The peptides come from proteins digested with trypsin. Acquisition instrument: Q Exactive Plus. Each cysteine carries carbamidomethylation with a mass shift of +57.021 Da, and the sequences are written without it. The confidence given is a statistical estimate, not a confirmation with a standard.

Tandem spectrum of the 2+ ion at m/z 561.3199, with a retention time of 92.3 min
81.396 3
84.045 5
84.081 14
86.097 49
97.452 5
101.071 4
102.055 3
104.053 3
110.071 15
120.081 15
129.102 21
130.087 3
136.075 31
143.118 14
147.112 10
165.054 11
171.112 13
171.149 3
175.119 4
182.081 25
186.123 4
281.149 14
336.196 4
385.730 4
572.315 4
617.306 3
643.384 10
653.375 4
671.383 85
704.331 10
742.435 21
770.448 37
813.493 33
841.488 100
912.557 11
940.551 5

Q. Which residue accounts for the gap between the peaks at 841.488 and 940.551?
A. The spacing comes out at 99.063. That corresponds to valine (V), residue mass 99.068.

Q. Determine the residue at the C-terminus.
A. Tyrosine (Y)

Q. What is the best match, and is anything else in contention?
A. GRGTLSVVAVY
Confidence in the match: confident

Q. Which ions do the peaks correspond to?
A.
841.488,b9
671.383,b7
86.097,Imm-L/I
770.448,b8
813.493,a9
136.075,Imm-Y
182.081,y1
281.149,y2
143.118,int. VA-CO
171.112,int. VA
912.557,a10
643.384,a7
940.551,b10
653.375,b7-H2O
336.196,b7++
572.315,b6
385.730,b8++

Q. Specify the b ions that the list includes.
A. b6, b7, b8, b9 and b10.

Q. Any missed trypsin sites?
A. 1 altogether: after R2.